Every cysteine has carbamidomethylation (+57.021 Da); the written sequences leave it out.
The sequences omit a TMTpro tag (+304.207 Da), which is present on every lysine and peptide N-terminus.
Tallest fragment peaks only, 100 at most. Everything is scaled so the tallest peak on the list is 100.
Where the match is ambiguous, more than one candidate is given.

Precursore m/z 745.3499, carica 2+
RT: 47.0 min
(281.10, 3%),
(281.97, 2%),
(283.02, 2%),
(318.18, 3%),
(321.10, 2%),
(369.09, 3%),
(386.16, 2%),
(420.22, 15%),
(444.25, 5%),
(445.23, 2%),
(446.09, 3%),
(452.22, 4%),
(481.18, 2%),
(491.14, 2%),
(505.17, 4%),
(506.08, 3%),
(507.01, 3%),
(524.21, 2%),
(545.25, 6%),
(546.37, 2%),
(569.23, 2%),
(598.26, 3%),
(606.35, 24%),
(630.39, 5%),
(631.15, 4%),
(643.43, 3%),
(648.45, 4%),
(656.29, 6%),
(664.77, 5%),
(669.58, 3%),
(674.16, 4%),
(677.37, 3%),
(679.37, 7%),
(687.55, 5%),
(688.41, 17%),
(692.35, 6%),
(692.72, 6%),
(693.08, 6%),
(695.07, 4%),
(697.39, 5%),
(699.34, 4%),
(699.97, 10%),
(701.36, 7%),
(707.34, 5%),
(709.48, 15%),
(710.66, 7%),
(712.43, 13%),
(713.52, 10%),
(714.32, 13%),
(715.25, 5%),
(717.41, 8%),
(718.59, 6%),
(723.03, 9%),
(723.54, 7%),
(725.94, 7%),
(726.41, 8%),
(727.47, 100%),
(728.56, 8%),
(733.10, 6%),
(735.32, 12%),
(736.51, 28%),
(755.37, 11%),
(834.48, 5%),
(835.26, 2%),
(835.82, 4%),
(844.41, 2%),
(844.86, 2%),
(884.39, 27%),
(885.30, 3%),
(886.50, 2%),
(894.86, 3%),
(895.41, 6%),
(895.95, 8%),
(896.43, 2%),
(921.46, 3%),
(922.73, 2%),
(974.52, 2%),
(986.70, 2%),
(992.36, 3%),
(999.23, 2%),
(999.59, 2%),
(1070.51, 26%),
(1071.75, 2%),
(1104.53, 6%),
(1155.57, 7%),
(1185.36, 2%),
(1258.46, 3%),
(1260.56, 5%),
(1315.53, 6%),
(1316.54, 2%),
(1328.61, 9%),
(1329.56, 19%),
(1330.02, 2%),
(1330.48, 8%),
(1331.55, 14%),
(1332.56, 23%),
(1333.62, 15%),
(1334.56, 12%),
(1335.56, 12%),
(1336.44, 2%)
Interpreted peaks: 318.18 y2-NH3 | 420.22 b1 | 481.18 y3-NH3 | 569.23 y4 | 606.35 b3 | 656.29 y5 | 707.34 a4 | 717.41 b4-H2O | 735.32 b4 | 736.51 precursor-H2O(2+) | 755.37 y6 | 834.48 b5 | 884.39 y7 | 885.30 y7 13C | 921.46 b6 | 974.52 b7-H2O | 1070.51 y9 | 1155.57 b8 | 1315.53 b9 | 1316.54 b9 13C
Sequence: DADEVSAYCR
P(correct): 0.99
Mods: only the fixed ones; Formula: C55[13C]7H97N15[15N]2O23S; Theoretical neutral mass: 1488.6839 Da; Precursor error: +0.9 ppm; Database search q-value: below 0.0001; Stretches of unproven order: A2-D3, A7-Y8

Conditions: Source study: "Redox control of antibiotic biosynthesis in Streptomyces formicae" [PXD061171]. The sample analysed here came from Streptomyces formicae. Conditions of this sample: material: whole-cell biomass; medium: SFM agar; time: 5 days growth. Enzyme used for proteolysis: trypsin. Recorded with CID fragmentation (instrument: Orbitrap Eclipse). Fragment m/z values are accurate only to about 0.5.